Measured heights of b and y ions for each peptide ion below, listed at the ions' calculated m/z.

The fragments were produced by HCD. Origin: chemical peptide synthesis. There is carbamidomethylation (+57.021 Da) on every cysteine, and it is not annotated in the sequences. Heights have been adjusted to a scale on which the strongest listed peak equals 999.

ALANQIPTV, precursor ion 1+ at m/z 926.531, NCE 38
185.128   999 (b(2))
498.267   589 (b(5))
370.208   551 (b(4))
256.166   440 (b(3))
316.187   437 (y(3))
219.134   187 (y(2))
611.351   59 (b(6))
429.271   55 (y(4))

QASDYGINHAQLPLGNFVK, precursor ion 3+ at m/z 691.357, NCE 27
774.451   999 (y(7))
754.423   892 (y(14)++)
936.984   734 (y(17)++)
835.954   496 (y(15)++)
387.729   397 (y(7)++)
200.103   264 (b(2))
669.370   217 (y(12)++)
893.468   190 (y(16)++)
887.535   187 (y(8))
972.502   164 (y(18)++)
725.912   139 (y(13)++)
612.348   136 (y(11)++)
564.314   128 (y(5))
1015.594   119 (y(9))
1086.631   115 (y(10))
147.113   83 (y(1))
677.398   67 (y(6))
197.128   51 (y(3)++)
246.181   44 (y(2))
393.250   41 (y(3))
444.271   41 (y(8)++)
493.720   33 (b(9)++)
287.135   33 (b(3))
507.293   23 (y(4))
402.162   21 (b(4))
543.819   17 (y(10)++)

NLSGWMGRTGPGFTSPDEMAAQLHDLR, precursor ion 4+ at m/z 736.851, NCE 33
288.203   999 (y(2))
228.134   612 (b(2))
923.506   486 (y(8))
175.119   462 (y(1))
852.469   446 (y(7))
540.289   386 (y(4))
781.432   321 (y(6))
698.338   293 (y(12)++)
653.373   291 (y(5))
1395.669   278 (y(12))
1054.546   265 (y(9))
731.848   210 (b(14)++)
403.230   171 (y(3))
1298.616   140 (y(11))
1183.589   135 (y(10))
315.166   132 (b(3))
462.257   106 (y(8)++)
1128.545   93 (y(21)++)
1482.701   82 (y(13))
426.738   82 (y(7)++)
592.298   77 (y(10)++)
270.648   74 (y(4)++)
741.854   58 (y(13)++)
558.267   47 (b(5))
894.423   46 (y(16)++)
372.188   42 (b(4))
1271.584   37 (b(24)++)
1462.690   35 (b(14))
527.777   33 (y(9)++)

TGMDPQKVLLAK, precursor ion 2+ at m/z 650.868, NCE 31
896.593   999 (y(8))
448.800   736 (y(8)++)
405.144   609 (b(4))
218.150   561 (y(2))
147.113   390 (y(1))
970.503   332 (b(9))
600.344   289 (y(11)++)
857.419   245 (b(8))
506.314   231 (y(9)++)
1011.620   229 (y(9))
1083.587   227 (b(10))
331.234   225 (y(3))
159.076   216 (b(2))
444.318   169 (y(4))
571.834   167 (y(10)++)
290.117   149 (b(3))
1154.624   139 (b(11))
671.481   134 (y(6))
543.386   132 (y(5))
758.350   92 (b(7))
630.255   86 (b(6))
799.540   72 (y(7))
429.213   58 (b(8)++)
1142.660   48 (y(10))
485.755   48 (b(9)++)
542.297   32 (b(10)++)
379.679   25 (b(7)++)
1199.682   15 (y(11))
502.197   14 (b(5))
577.816   13 (b(11)++)
400.274   12 (y(7)++)

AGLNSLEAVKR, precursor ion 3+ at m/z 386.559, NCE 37
602.362   999 (y(5))
473.319   775 (y(4))
175.119   687 (y(1))
715.446   310 (y(6))
802.478   251 (y(7))
303.214   218 (y(2))
129.066   202 (b(2))
402.282   200 (y(3))
916.521   137 (y(8))
401.743   79 (y(7)++)
358.227   69 (y(6)++)
301.685   46 (y(5)++)
237.163   44 (y(4)++)
242.150   27 (b(3))
458.764   25 (y(8)++)
201.645   12 (y(3)++)
443.225   6 (b(5))
356.193   6 (b(4))

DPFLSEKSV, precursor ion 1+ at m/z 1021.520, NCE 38
360.155   999 (b(3))
213.087   625 (b(2))
473.239   181 (b(4))
333.213   168 (y(3))
560.271   76 (b(5))
549.288   51 (y(5))
662.372   33 (y(6))

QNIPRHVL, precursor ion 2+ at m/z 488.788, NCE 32
621.383   999 (y(5))
243.109   266 (b(2))
734.467   220 (y(6))
746.406   165 (b(6))
848.510   145 (y(7))
423.241   107 (b(7)++)
356.193   80 (b(3))
524.330   63 (y(4))
231.170   60 (y(2))
311.195   56 (y(5)++)
373.706   52 (b(6)++)
368.229   48 (y(3))
609.347   38 (b(5))
132.102   25 (y(1))
845.474   16 (b(7))
367.737   13 (y(6)++)
424.759   4 (y(7)++)

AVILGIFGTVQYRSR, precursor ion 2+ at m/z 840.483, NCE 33
284.197   999 (b(3))
171.113   526 (b(2))
454.302   437 (b(5))
755.430   388 (y(13)++)
698.888   360 (y(12)++)
1283.686   348 (y(11))
175.119   331 (y(1))
1113.580   329 (y(9))
966.512   232 (y(8))
642.346   171 (y(11)++)
1396.770   144 (y(12))
1226.664   126 (y(10))
557.294   115 (y(9)++)
567.386   107 (b(6))
808.442   101 (y(6))
613.836   100 (y(10)++)
262.151   97 (y(2))
397.281   83 (b(4))
581.315   81 (y(4))
709.374   64 (y(5))
714.455   56 (b(7))
483.759   51 (y(8)++)
1505.848   51 (b(14))
909.490   47 (y(7))

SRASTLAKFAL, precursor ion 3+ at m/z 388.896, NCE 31
503.257   999 (b(5))
549.340   403 (y(5))
132.102   345 (y(1))
402.210   280 (b(4))
478.302   275 (y(4))
687.378   257 (b(7))
616.341   208 (b(6))
244.140   203 (b(2))
315.178   186 (b(3))
517.293   150 (b(10)++)
350.207   136 (y(3))
481.775   128 (b(9)++)
203.139   91 (y(2))

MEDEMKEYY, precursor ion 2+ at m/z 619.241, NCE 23
977.392   999 (y(7))
261.090   640 (b(2))
1056.401   578 (b(8))
182.081   549 (y(1))
1106.435   338 (y(8))
893.338   309 (b(7))
733.323   197 (y(5))
345.145   173 (y(2))
602.282   149 (y(4))
376.117   149 (b(3))
862.365   136 (y(6))
528.704   136 (b(8)++)
505.160   112 (b(4))
636.200   63 (b(5))
764.295   47 (b(6))
447.173   25 (b(7)++)
553.721   22 (y(8)++)
474.187   21 (y(3))
489.200   8 (y(7)++)

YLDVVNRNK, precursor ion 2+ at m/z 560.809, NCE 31
844.464   999 (y(7))
630.368   445 (y(5))
392.182   411 (b(3))
729.437   271 (y(6))
479.277   251 (y(8)++)
277.155   250 (b(2))
531.300   237 (y(4))
422.735   215 (y(7)++)
957.548   100 (y(8))
365.222   78 (y(6)++)
491.250   56 (b(4))
417.257   34 (y(3))
147.113   29 (y(1))
261.156   27 (y(2))
974.505   24 (b(8))
860.462   18 (b(7))
315.688   17 (y(5)++)
590.318   8 (b(5))
487.756   2 (b(8)++)

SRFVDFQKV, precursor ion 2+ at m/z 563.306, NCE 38
605.304   999 (b(5))
752.373   218 (b(6))
880.431   190 (b(7))
246.181   127 (y(2))
490.277   63 (b(4))
244.140   58 (b(2))
391.209   38 (b(3))
1008.526   15 (b(8))
303.156   13 (b(5)++)
118.086   9 (y(1))
521.308   7 (y(4))
376.690   4 (b(6)++)
374.240   4 (y(3))
504.767   3 (b(8)++)

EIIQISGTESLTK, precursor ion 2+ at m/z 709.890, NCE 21
822.420   999 (y(8))
935.504   494 (y(9))
588.827   381 (y(11)++)
1063.563   353 (y(10))
243.134   320 (b(2))
735.388   318 (y(7))
597.361   247 (b(5))
484.277   235 (b(4))
356.218   156 (b(3))
1176.647   141 (y(11))
532.285   136 (y(10)++)
684.393   78 (b(6))
248.160   56 (y(2))
448.277   54 (y(4))
678.367   41 (y(6))
147.113   37 (y(1))
577.319   35 (y(5))
361.245   22 (y(3))
971.504   14 (b(9))
1272.668   12 (b(12))
645.369   11 (y(12)++)

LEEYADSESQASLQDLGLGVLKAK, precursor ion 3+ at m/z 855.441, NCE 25
243.134   999 (b(2))
1015.542   902 (y(20)++)
1161.595   842 (y(22)++)
1097.073   803 (y(21)++)
980.023   646 (y(19)++)
372.177   476 (b(3))
922.510   396 (y(18)++)
814.473   238 (y(16)++)
878.994   231 (y(17)++)
535.240   113 (b(4))
606.277   113 (b(5))
785.524   97 (y(8))
218.150   85 (y(2))
1226.116   83 (y(23)++)
615.419   83 (y(6))
898.608   75 (y(9))
449.808   61 (y(9)++)
346.245   57 (y(3))
721.304   52 (b(6))
147.113   46 (y(1))